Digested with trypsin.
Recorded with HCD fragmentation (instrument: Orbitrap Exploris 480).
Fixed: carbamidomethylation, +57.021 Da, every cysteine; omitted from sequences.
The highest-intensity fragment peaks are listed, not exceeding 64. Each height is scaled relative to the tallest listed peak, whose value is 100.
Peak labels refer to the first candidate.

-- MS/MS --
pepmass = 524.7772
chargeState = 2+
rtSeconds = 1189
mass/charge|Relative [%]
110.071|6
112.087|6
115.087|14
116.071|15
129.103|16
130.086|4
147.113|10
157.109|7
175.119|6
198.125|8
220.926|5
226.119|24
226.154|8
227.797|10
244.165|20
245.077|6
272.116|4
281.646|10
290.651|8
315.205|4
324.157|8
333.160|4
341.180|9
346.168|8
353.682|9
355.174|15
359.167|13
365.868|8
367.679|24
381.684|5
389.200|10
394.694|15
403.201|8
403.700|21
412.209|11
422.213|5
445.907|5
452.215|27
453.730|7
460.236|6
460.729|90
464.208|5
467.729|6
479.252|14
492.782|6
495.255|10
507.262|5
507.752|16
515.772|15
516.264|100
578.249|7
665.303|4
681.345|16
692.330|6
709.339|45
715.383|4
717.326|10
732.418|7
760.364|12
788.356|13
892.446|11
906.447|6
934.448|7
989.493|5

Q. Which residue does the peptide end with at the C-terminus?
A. K, that is, lysine.

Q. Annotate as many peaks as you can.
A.
m/z 112.087: immonium R-NH3
m/z 129.103: y1-H2O
m/z 130.086: y1-NH3
m/z 147.113: y1
m/z 226.154: y2-H2O
m/z 244.165: y2
m/z 315.205: y3
m/z 359.167: b5-NH3^2
m/z 367.679: b5^2
m/z 403.201: b6^2
m/z 464.208: b3
m/z 515.772: precursor-H2O^2
m/z 516.264: precursor-NH3^2
m/z 578.249: b4
m/z 715.383: y6-NH3
m/z 717.326: b5-NH3
m/z 732.418: y6
m/z 788.356: b6-NH3
m/z 892.446: y7

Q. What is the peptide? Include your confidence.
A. RCFNRAPK
ID confidence: very high

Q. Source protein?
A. Myozenin-2 (Myoz2, Q9JJW5), residues 230 to 237.

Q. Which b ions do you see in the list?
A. b3, b4, b5 and b6.